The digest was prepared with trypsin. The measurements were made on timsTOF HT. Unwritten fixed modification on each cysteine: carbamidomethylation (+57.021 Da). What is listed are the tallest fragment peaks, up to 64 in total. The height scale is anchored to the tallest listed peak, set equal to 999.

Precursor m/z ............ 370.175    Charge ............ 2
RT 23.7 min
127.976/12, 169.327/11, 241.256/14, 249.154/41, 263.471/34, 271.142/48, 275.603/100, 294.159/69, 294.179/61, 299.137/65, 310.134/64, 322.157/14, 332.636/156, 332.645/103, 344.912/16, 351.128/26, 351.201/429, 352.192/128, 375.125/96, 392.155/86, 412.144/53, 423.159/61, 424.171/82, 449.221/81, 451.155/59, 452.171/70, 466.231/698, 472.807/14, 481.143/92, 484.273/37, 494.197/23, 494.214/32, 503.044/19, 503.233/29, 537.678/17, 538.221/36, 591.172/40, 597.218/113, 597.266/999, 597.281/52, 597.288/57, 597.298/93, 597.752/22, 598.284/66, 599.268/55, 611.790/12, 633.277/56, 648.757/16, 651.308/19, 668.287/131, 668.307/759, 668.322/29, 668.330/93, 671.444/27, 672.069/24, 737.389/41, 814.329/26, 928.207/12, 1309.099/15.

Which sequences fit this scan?
AAMDGFK
Chance of being right: 0.99

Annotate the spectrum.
{"y2": 294.18, "y5^2": 299.14, "y3": 351.20, "y4": 466.23, "y5": 597.27, "y6": 668.31}

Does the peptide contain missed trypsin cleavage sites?
It has none.